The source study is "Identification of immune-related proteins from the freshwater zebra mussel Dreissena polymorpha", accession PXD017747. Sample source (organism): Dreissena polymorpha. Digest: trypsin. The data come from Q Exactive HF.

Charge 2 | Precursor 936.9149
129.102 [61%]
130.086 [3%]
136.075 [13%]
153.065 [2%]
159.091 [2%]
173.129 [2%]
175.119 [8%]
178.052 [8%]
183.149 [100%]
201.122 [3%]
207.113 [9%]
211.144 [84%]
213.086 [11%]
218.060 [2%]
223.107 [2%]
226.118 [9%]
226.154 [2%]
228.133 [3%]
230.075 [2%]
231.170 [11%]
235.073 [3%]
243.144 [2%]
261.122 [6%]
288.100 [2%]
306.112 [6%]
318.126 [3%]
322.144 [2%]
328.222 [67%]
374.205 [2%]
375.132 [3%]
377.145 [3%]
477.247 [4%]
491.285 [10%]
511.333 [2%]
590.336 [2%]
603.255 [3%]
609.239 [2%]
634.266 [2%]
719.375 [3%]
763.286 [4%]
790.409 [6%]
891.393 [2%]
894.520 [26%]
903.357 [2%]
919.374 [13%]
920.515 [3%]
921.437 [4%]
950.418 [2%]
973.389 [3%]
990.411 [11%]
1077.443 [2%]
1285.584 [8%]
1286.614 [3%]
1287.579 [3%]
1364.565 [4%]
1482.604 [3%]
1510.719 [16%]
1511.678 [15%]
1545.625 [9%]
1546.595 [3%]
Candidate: NKDNMC[+57.0215]GVASM[+15.9949]ASYPIV
ID confidence: low
Alternatives: NKDNMC[+57.0215]GVASM[+15.9949]ASYPLV [low]
Observed mass: 1871.815 Da
Explained peaks under the best match:
y_2 +IV: 231.170
y_3 +P: 328.222
y_4 +Y: 491.285
b_2 +NK: 243.144
b_5 +DNM: 603.255
b_6 +C[+57.0215]: 763.286
b_8 +GV: 919.374
b_9 +A: 990.411
b_10 +S: 1077.443
b_2-NH3: 226.118
b_9-NH3: 973.389
int. GVA: 228.133
int. ASM[+15.9949]-H2O: 288.100
int. ASM[+15.9949]: 306.112
int. YPI: 374.205
int. ASM[+15.9949]A: 377.145
imm. Y: 136.075